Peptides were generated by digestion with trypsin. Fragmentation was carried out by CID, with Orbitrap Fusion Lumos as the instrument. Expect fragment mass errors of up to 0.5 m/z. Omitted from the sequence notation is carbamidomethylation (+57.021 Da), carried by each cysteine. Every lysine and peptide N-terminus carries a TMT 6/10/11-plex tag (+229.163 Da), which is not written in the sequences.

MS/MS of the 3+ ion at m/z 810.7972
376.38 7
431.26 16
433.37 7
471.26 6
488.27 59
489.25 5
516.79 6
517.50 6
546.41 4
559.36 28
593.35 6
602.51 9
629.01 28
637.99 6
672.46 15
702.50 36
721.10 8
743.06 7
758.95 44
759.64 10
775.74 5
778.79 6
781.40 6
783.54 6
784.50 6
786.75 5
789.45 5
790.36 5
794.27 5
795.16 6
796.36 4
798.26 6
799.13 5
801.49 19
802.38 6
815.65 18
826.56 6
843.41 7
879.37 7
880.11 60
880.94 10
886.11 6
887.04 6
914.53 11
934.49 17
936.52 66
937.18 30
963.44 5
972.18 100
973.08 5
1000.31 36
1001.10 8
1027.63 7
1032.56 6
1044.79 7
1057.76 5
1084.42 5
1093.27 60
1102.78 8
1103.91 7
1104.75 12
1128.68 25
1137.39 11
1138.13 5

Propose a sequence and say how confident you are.
LAAVLEYLTAEILELAGNAAR
Probability: 99%
Also possible: nothing close

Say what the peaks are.
y4 431.26, y5-NH3 471.26, y5 488.27, y5 isotope 489.25, y6 559.36, b9^2+ 602.51, b10-H2O^2+ 629.01, b10^2+ 637.99, y7 672.46, b11^2+ 702.50, b12^2+ 758.95, y8-H2O 783.54, y8 801.49, y8 isotope 802.38, b13^2+ 815.65, b6 826.56, b14^2+ 880.11, y9 914.53, b15^2+ 936.52, b16^2+ 972.18, y19-H2O^2+ or b17^2+ 1000.31, y10 1027.63, y20^2+ 1044.79, b18^2+ 1057.76, b19^2+ 1093.27, b8 1102.78, b8 isotope 1103.91, b20^2+ 1128.68

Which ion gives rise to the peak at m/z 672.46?
mz=672.46; ion=y7; description=the last 7 residues (LAGNAAR), charge 1+

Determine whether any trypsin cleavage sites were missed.
No, none.

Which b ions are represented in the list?
b6, b8, b9, b10, b11, b12, b13, b14, b15, b16, b18, b19 and b20.

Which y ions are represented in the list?
y4, y5, y6, y7, y8, y9, y10 and y20.